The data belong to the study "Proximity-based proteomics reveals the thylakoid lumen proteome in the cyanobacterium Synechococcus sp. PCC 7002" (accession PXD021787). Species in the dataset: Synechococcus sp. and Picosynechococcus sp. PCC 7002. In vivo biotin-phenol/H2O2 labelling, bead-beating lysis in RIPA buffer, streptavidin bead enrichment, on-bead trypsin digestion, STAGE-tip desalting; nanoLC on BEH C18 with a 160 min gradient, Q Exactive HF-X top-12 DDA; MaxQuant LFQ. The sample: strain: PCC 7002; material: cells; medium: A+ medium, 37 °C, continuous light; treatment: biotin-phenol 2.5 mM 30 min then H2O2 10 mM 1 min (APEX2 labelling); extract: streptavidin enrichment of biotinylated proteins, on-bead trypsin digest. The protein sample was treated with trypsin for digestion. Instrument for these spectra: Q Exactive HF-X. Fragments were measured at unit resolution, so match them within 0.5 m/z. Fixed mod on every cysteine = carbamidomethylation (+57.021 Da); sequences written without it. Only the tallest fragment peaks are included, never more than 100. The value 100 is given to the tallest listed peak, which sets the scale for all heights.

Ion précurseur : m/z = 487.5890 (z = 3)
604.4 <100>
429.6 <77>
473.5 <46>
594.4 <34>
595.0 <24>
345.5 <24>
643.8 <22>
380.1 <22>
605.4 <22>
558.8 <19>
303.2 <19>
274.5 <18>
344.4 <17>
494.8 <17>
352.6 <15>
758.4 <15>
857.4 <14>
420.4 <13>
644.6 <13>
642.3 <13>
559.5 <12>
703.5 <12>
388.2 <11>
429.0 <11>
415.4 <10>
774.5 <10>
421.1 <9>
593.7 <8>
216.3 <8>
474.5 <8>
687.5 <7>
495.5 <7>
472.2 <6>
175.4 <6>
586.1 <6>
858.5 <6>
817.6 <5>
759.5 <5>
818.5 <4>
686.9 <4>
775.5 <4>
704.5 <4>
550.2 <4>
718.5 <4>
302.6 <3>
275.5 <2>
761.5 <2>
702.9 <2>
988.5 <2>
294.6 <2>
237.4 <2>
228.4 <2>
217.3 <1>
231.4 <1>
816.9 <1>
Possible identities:
  SKDDLQAVMQAVR (near certain, 99%)
Elemental formula: C60H105N19O21S
Monoisotopic mass: 1459.7453 Da
Precursor mass error: -0.1 ppm
Share of listed intensity explained: 72%
Protein: Nucleotide-binding protein SYNPCC7002_A1983 (SYNPCC7002_A1983, B1XHQ1)
Location: 137-149
Order taken from the database: S1-K2, D3-L5
Identified fragments: y1 at 175.4, b2 at 216.3, y2 at 274.5, b6^2 at 344.4, y3 at 345.5, y6^2 at 352.6, b7^2 at 380.1, b8-H2O^2 at 420.4, b8^2 at 429.6, y4 at 473.5, y4 iso1 at 474.5, b9^2 at 494.8, b10^2 at 558.8, b5 at 559.5, b11^2 at 594.4, y5 at 604.4, y5 iso1 at 605.4, y6 at 703.5, y6 iso1 at 704.5, b7 at 758.4, b7 iso1 at 759.5, y7 at 774.5, y7 iso1 at 775.5, b8 at 857.4, b8 iso1 at 858.5